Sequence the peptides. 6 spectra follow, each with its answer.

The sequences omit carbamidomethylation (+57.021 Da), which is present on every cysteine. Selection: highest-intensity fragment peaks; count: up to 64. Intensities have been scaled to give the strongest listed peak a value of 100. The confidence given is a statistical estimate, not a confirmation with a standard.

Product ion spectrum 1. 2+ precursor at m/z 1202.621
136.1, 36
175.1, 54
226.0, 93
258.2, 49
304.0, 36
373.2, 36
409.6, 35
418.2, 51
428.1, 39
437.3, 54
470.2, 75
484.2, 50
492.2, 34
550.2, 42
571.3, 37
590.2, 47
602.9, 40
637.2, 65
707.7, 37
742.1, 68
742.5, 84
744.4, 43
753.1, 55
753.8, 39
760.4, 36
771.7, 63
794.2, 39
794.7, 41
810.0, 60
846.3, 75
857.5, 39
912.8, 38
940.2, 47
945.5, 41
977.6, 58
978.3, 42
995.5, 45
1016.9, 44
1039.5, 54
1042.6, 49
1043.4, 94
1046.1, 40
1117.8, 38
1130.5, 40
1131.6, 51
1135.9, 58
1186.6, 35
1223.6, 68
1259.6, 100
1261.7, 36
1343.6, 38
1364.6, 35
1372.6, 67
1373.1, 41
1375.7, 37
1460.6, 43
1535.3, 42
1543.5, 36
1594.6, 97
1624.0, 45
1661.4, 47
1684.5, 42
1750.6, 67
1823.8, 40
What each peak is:
* 1259.6 = y12
* 1043.4 = y10
* 742.5 = y7
* 1372.6 = y13
* 1750.6 = y16
* 175.1 = y1
* 418.2 = y4
* 484.2 = b4
* 945.5 = b8
* 1130.5 = y11
* 857.5 = y8
* 136.1 = imm Y
Sequence: ILEQVAQYSIESGEDKPVTAAR
Reliability: 0.99
Competing matches: nothing close

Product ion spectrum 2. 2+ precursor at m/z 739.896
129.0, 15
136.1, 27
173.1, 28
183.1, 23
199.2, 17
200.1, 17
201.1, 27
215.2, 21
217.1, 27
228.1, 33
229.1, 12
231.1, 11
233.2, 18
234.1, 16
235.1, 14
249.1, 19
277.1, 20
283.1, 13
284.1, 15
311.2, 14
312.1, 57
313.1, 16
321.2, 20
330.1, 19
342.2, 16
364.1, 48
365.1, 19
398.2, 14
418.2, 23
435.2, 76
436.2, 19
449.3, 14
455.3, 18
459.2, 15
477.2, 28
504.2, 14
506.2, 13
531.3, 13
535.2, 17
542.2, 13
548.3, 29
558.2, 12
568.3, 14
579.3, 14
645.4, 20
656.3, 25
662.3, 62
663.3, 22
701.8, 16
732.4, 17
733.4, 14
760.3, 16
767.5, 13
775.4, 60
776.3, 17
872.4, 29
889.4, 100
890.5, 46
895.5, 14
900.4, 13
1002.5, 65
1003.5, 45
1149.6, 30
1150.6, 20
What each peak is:
* 889.4 = y8
* 435.2 = y4
* 1002.5 = y9
* 662.3 = y6
* 775.4 = y7
* 312.1 = b3-H2O
* 890.5 = y8 13C
* 1003.5 = y9 13C
* 1149.6 = y10
* 548.3 = y5
* 872.4 = y8-NH3
* 173.1 = a2
* 477.2 = b4
* 217.1 = y2-NH3
* 201.1 = b2
* 418.2 = y4-NH3
* 183.1 = b2-H2O
* 663.3 = y6 13C
* 321.2 = y3
* 1150.6 = y10 13C
* 436.2 = y4 13C
* 330.1 = b3
* 776.3 = y7 13C
* 459.2 = b4-H2O
* 129.0 = y1-H2O
* 449.3 = a4
* 531.3 = y5-NH3
Sequence: ISEFLNLNINSSK
Reliability: 0.99
Competing matches: nothing close

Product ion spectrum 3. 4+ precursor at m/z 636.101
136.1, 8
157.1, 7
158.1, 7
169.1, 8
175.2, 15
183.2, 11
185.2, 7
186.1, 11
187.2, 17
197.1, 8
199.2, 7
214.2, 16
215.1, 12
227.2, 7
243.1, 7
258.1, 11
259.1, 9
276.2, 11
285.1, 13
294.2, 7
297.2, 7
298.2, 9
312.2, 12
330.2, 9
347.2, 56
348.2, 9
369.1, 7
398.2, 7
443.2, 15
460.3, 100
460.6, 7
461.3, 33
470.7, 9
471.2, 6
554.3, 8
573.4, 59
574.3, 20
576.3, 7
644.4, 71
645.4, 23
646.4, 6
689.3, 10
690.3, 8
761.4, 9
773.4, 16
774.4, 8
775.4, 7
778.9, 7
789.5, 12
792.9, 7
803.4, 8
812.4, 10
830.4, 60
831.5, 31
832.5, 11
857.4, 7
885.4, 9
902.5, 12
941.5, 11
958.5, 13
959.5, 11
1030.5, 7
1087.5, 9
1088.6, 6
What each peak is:
* 460.3 = y4
* 644.4 = y6
* 830.4 = y8
* 573.4 = y5
* 347.2 = y3
* 831.5 = y8 13C
* 645.4 = y6 13C
* 574.3 = y5 13C
* 214.2 = b2
* 773.4 = y7
* 175.2 = y1
* 443.2 = y4-NH3
* 958.5 = y9
* 285.1 = b3
* 902.5 = b8
* 789.5 = b7
* 276.2 = y2
* 941.5 = y9-NH3
* 186.1 = a2
* 258.1 = y2-H2O
* 812.4 = y8-H2O
* 885.4 = b8-NH3 or b16²⁺
* 1087.5 = y10
* 330.2 = y3-NH3
* 761.4 = a7
* 136.1 = imm Y
* 197.1 = b2-NH3
* 774.4 = y7 13C
* 157.1 = y1-H2O
* 792.9 = b14²⁺
* 1030.5 = b9
* 1088.6 = y10 13C
Sequence: VNAGYFHLKPITLEQGEAILATR
Reliability: 0.99
Competing matches: nothing close

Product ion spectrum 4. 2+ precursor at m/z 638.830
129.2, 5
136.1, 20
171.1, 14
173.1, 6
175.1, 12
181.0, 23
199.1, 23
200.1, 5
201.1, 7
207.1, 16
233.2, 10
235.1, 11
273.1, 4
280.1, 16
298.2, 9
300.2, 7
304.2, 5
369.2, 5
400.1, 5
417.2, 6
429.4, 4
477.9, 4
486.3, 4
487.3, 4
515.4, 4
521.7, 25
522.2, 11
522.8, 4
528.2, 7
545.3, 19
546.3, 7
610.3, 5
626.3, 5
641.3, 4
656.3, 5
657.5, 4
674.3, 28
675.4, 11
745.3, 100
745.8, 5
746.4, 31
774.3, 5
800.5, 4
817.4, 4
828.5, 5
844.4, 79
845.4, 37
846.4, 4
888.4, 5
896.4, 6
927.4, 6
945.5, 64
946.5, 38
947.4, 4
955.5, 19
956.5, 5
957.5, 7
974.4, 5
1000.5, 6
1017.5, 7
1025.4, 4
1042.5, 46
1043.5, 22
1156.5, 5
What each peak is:
* 745.3 = y6
* 844.4 = y7
* 945.5 = y8
* 1042.5 = y9
* 946.5 = y8 13C
* 845.4 = y7 13C
* 674.3 = y5
* 521.7 = y9²⁺
* 1043.5 = y9 13C
* 955.5 = b9-H2O
* 545.3 = y4
* 207.1 = a2
* 175.1 = y1
* 235.1 = b2
* 675.4 = y5 13C
* 528.2 = y4-NH3
* 546.3 = y4 13C
* 927.4 = y8-H2O
* 417.2 = y3
* 400.1 = y3-NH3
* 656.3 = y5-H2O
Sequence: YAPTVAEQIER
Reliability: 0.99
Competing matches: nothing close

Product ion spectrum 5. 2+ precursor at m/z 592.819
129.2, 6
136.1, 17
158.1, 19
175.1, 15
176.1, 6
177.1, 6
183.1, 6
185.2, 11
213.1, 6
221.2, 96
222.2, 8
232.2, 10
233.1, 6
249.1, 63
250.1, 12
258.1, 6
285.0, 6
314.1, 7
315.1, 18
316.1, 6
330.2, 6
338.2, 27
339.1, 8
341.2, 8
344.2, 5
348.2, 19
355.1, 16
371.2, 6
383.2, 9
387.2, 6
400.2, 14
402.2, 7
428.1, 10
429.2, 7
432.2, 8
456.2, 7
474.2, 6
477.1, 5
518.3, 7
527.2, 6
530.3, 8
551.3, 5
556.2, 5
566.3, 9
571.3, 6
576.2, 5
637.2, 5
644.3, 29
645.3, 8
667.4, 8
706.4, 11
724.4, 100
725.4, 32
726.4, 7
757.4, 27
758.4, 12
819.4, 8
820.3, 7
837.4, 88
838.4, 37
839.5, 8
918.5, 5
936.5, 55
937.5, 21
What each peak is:
* 724.4 = y6
* 221.2 = a2
* 837.4 = y7
* 249.1 = b2
* 936.5 = y8
* 838.4 = y7 13C
* 725.4 = y6 13C
* 338.2 = y2
* 937.5 = y8 13C
* 158.1 = y1-NH3
* 348.2 = b3
* 136.1 = imm Y
* 175.1 = y1
* 706.4 = y6-H2O
* 566.3 = y4
* 667.4 = y5
* 518.3 = b5
* 330.2 = b3-H2O
* 918.5 = y8-H2O
Sequence: TFVLGTVEYR
Reliability: 0.99
Competing matches: nothing close

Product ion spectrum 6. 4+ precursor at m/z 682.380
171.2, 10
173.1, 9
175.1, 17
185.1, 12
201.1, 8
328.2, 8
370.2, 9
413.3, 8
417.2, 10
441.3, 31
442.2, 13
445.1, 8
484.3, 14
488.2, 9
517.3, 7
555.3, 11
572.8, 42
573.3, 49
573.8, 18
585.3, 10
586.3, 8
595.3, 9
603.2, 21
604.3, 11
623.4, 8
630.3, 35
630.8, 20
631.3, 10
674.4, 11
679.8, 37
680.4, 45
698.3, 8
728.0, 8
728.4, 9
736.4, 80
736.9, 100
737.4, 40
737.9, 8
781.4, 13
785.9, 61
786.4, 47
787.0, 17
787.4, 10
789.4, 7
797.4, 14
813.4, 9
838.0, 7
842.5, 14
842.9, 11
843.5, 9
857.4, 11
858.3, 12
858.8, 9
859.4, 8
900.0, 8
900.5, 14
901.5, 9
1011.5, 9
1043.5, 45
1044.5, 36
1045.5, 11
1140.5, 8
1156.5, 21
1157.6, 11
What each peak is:
* 736.9 = y12²⁺
* 785.9 = y13²⁺
* 573.3 = y9²⁺
* 680.4 = y11²⁺
* 1043.5 = b11
* 1044.5 = b11 13C
* 630.3 = y10²⁺
* 441.3 = b5
* 1156.5 = b12
* 175.1 = y1
* 484.3 = y4
* 842.5 = y14²⁺
* 442.2 = b5 13C
* 857.4 = b9
* 1157.6 = b12 13C
* 595.3 = b7
* 370.2 = b4
* 413.3 = a5
* 623.4 = y5-NH3
* 900.0 = y15²⁺
Sequence: KGAIAPGFDADLVLVDLNNYRPVLR
Reliability: 0.99
Competing matches: nothing close

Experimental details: Organism: Trichodesmium erythraeum IMS101. Proteins extracted, embedded in polyacrylamide tube gel, reduced, alkylated, trypsin digested, peptides extracted; label-free LC-MS/MS on Orbitrap Fusion. Conditions of this sample: strain: IMS101. Proteins were digested with trypsin. The mass spectrometer used for acquisition was Orbitrap Fusion. MS2 resolution: low (0.5 m/z tolerance).